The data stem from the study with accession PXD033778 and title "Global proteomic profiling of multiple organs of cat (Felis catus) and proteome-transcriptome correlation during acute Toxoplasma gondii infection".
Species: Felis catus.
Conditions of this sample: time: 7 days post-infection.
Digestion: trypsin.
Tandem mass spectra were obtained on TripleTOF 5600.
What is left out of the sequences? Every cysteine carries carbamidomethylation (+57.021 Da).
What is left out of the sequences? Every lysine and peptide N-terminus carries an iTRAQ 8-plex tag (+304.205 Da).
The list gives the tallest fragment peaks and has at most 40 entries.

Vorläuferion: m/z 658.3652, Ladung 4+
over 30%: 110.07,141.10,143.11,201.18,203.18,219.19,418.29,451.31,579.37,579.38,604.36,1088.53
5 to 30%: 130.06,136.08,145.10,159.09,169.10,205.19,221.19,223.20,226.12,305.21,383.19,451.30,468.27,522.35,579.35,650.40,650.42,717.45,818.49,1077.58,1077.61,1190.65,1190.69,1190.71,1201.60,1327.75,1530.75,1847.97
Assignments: y1 (451.31), b3 (604.36), imm. H (110.07), b1 (418.29), y3 (579.38), y4 (650.42), b5 (818.49), b7 (1077.58), whole tag (305.21), internal PVAD (383.19), b8 (1190.69), b9 (1327.75), internal PAG (226.12), y2 (522.35), b4 (717.45)
What it could be:
  LGELTMQLHPVADSSPAGAK | 99%
Modified residues: only the fixed ones; Mass error: -1.6 ppm; Share of listed intensity explained: 42%; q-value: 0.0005; Neutral mass: 2629.432 Da; Order not fixed by the main ion series: G2-E3, M6-Q7, P10-P16